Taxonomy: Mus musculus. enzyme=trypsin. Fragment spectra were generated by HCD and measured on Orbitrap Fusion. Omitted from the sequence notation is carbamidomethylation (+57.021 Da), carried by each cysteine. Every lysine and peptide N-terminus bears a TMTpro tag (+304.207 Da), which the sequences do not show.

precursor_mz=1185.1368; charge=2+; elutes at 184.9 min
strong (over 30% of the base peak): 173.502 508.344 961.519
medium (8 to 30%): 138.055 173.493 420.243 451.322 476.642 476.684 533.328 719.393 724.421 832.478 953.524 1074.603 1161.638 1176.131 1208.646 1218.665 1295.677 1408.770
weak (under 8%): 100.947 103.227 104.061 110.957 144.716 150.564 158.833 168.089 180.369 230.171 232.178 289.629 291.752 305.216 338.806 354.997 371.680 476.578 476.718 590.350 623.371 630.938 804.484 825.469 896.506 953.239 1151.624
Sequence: DLGELELSGPTGATTDGK
Assignment confidence: 99%
Elemental formula: C89[13C]14H171N21[15N]4O37
Calculated monoisotopic mass: 2368.2619 Da
Mass error: -1.2 ppm
Share of listed intensity explained: 57%
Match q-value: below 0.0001
Protein match: Translation machinery-associated protein 16 (Tma16, Q9CR02)
Organism: Mus musculus
Residues whose order the peaks leave open: P10-T11
Explained peaks:
451.322 → y1
508.344 → y2
623.371 → y3
724.421 → y4
825.469 → y5
896.506 → y6
953.524 → y7
1151.624 → y9
1208.646 → y10
1295.677 → y11
1408.770 → y12
420.243 → b1
533.328 → b2
590.350 → b3
719.393 → b4
832.478 → b5
961.519 → b6
1074.603 → b7
1161.638 → b8
1218.665 → b9
804.484 → a5
1176.131 → p-H2O^2
305.216 → tag ion